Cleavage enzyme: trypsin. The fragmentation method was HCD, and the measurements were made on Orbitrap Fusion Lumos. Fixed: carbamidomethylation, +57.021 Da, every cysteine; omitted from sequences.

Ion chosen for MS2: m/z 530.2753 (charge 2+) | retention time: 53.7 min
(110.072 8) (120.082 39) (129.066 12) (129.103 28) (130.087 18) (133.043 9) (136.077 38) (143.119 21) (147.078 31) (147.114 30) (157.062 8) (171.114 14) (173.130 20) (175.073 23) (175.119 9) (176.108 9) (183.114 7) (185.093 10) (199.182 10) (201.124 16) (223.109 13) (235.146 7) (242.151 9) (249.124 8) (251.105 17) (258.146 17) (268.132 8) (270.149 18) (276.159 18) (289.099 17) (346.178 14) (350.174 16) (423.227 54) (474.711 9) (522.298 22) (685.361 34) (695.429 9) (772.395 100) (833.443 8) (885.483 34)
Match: SSLSYVFEK [firm, 99%]
Modifications: none
Formula: C49H74N10O16
Theoretical neutral mass: 1058.5284 Da
Order not fixed by the main ion series: none
Peak labels: y1 at 147.114, y2 at 276.159, y3 at 423.227, y4 at 522.298, y5 at 685.361, y6 at 772.395, y7 at 885.483, b2 at 175.073, y1-H2O at 129.103, y1-NH3 at 130.087, y2-H2O at 258.146, b2-H2O at 157.062, b3-H2O at 270.149, a2 at 147.078, int. SL-CO at 173.130, int. SL-H2O at 183.114, int. SL at 201.124, int. SY-CO at 223.109, int. SY at 251.105, int. SYV at 350.174, immonium F at 120.082, immonium Y at 136.077